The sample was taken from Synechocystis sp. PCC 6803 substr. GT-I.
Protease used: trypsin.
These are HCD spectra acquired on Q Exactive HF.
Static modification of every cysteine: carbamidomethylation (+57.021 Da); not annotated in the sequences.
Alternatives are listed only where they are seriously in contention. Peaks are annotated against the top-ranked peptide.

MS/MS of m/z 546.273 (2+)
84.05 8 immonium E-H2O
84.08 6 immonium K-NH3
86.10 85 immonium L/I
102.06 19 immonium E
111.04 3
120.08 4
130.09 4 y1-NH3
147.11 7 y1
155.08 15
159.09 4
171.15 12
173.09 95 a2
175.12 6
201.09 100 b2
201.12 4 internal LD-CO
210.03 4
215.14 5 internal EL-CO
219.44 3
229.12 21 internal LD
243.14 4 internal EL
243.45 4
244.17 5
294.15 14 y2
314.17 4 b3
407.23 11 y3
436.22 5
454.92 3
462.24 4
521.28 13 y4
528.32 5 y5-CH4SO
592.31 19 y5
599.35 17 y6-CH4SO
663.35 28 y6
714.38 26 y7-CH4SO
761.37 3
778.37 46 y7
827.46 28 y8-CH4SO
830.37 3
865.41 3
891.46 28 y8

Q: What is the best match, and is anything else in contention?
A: AELDAANLM[+15.9949]K
How sure: almost certain

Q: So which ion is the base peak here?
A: The ion b2 gives the peak at m/z 201.09; it corresponds to the first 2 residues (AE), charge 1+.

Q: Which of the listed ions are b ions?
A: b2 and b3.

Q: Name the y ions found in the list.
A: y1, y2, y3, y4, y5, y6, y7 and y8.

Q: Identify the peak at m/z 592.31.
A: The ion y5 gives the peak at m/z 592.31; it corresponds to the last 5 residues (ANLMK), charge 1+.